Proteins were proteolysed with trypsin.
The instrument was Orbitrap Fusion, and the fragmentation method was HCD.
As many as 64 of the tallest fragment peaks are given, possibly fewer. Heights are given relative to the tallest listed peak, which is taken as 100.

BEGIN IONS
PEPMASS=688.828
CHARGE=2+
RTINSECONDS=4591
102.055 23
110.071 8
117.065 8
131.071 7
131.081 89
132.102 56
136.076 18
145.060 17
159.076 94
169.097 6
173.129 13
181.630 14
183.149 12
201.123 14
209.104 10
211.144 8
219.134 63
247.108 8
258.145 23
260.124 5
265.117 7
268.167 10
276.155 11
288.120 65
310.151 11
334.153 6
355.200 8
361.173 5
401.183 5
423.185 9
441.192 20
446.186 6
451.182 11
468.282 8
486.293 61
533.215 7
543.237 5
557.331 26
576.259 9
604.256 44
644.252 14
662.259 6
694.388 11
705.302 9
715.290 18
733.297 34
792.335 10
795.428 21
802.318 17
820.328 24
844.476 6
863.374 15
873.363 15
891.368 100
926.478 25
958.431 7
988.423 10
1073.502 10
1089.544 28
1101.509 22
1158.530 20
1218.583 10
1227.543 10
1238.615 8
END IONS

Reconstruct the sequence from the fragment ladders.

Charge 2+ and m/z 688.828 put the neutral mass of the precursor at 1375.641 Da.

y series, read from the C-terminus, starting from water plus a proton (19.018):
y1 132.102: +113.084 = L/I
y2 219.134: +87.032 = S
y3 276.155: +57.021 = G
y5 486.293: +210.138 = a gap (could be L/I + P, in either order)
y6 557.331: +71.038 = A
y7 694.388: +137.057 = H
y8 795.428: +101.040 = T
y9 926.478: +131.050 = M
y10 1089.544: +163.066 = Y
y11 1218.583: +129.039 = E
Delta (MH+ - last y): 158.07 = a gap (could be A + S, or G + T, in either order)

For the b series, read from the N-terminus and start from a proton (1.007):
b2 159.076: +158.069 = a gap (could be A + S, or G + T, in either order)
b3 288.120: +129.044 = E
b4 451.182: +163.062 = Y
b ion 820.328: +369.146 = a gap, left open
b ion 891.368: +71.040 = A
b ion 988.423: +97.055 = P
b ion 1101.509: +113.086 = L/I
b ion 1158.530: +57.021 = G
Final b -> MH+ less water: 200.11 = a gap (could be L/I + S, or T + V, in either order)

These singly charged ions give only part of the sequence: {158.069}EYMTHAPLGSL. Mass does not tell L from I, so L stands for either.

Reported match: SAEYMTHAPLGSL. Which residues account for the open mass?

SA weighs 158.069, for the gap of 158.069.
Its calculated mass is 1375.644 Da, and the precursor gives 1375.641.

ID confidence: 99%
Ions assigned:
  102.055 immonium E
  110.071 immonium H
  117.065 internal-GS-CO
  131.081 a2
  132.102 y1
  136.076 immonium Y
  145.060 internal-GS
  159.076 b2
  169.097 internal-AP
  183.149 internal-PL-CO
  201.123 y2-H2O
  209.104 internal-HA
  211.144 internal-PL
  219.134 y2
  258.145 y3-H2O
  260.124 a3
  268.167 internal-PLG
  276.155 y3
  288.120 b3
  310.151 internal-THA
  355.200 internal-PLGS
  423.185 a4
  441.192 internal-MTHA
  446.186 b8++
  451.182 b4
  468.282 y5-H2O
  486.293 y5
  533.215 internal-YMTH
  557.331 y6
  694.388 y7
  792.335 a7
  795.428 y8
  802.318 b7-H2O
  820.328 b7
  863.374 a8
  873.363 b8-H2O
  891.368 b8
  926.478 y9
  988.423 b9
  1073.502 a10
  1089.544 y10
  1101.509 b10
  1158.530 b11
  1218.583 y11
  1227.543 b12-H2O